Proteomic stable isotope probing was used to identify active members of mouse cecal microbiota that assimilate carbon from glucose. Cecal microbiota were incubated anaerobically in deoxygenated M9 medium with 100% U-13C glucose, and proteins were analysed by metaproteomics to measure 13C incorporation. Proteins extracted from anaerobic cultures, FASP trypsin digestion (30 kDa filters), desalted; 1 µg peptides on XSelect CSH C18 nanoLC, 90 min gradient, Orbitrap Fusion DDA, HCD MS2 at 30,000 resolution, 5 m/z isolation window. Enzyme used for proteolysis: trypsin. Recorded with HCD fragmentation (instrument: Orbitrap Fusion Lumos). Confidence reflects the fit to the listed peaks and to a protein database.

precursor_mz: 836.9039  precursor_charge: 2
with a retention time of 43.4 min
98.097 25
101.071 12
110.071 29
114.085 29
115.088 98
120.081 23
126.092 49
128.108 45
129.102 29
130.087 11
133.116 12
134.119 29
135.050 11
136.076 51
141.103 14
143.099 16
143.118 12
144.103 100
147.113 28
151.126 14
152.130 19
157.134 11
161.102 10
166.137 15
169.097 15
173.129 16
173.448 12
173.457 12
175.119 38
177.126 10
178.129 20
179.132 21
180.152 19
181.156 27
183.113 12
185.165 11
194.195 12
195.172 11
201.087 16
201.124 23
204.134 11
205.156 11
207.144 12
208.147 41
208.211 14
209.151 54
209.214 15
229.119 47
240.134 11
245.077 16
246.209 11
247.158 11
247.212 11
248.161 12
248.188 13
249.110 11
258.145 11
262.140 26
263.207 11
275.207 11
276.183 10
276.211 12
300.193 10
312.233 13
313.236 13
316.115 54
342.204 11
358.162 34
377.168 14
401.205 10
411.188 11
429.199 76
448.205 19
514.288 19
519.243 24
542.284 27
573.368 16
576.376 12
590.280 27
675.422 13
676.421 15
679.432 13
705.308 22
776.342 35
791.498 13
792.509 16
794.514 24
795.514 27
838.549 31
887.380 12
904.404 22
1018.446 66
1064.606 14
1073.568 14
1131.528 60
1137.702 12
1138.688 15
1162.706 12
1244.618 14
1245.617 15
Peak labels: imm. Q = 101.071, y1-H2O = 129.102, y1-NH3 = 130.087, y1 = 147.113, a2 = 201.124, b2 = 229.119, y2 = 262.140, int DEA = 316.115, b3 = 358.162, y3 = 377.168, a4 = 401.205, b4-H2O = 411.188, b4 = 429.199, y4 = 448.205, a5 = 514.288, y5 = 519.243, b5 = 542.284, y6 = 590.280, y7 = 705.308, y8 = 776.342, y9-NH3 = 887.380, y9 = 904.404, y10 = 1018.446, y11 = 1131.528, y12 = 1244.618, y12 M+1 = 1245.617
Peptide candidates: {"LDEALLNQADAAADDK": "99%"}
Chemical formula: C69H113N19O29
Monoisotopic mass: 1671.7952 Da
Precursor mass error: -1.1 ppm
Share of listed intensity explained: 33%
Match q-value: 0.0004
Precursor neutral mass: 1671.793 Da